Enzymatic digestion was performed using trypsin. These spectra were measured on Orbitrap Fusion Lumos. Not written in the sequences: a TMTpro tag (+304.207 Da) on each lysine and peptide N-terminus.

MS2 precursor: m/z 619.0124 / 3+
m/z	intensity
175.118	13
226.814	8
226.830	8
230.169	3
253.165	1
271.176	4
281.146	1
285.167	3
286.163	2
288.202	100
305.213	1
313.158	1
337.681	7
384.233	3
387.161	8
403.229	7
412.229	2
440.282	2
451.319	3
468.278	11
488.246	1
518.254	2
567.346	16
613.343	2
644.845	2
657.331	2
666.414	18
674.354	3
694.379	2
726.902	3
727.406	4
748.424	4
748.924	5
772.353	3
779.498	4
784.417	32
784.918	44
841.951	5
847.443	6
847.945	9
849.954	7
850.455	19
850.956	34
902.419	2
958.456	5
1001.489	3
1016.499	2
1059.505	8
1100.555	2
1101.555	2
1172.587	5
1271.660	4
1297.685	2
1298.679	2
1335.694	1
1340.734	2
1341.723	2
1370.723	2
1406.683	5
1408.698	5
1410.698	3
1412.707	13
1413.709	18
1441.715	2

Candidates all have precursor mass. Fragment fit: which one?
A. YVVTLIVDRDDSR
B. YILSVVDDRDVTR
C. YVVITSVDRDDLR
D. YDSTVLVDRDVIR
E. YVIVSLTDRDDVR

C, i.e. YVVITSVDRDDLR. Matched b and y ions: 7 for A, 4 for B, 15 for C, 5 for D and 6 for E.

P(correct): 99%
Labelled peaks: 288.20 -> y2 | 784.92 -> b11++ isotope | 784.42 -> b11++ | 666.41 -> b3 | 567.35 -> b2 | 175.12 -> y1 | 468.28 -> b1 | 387.16 -> internal DRD | 1059.51 -> y9-NH3 | 403.23 -> y3 | 337.68 -> y5++ | 958.46 -> y8-NH3 | 1172.59 -> y10-NH3 | 271.18 -> y2-NH3 | 727.41 -> b10++ isotope | 779.50 -> b4 | 1271.66 -> y11-NH3 | 726.90 -> b10++ | 674.35 -> y5 | 772.35 -> y6-NH3 | 657.33 -> y5-NH3 | 613.34 -> precursor-NH3+++ | 518.25 -> y4 | 1370.72 -> y12-NH3 | 644.85 -> y11++ | 440.28 -> a1 | 694.38 -> y12++ | 488.25 -> y8++ | 305.21 -> whole tag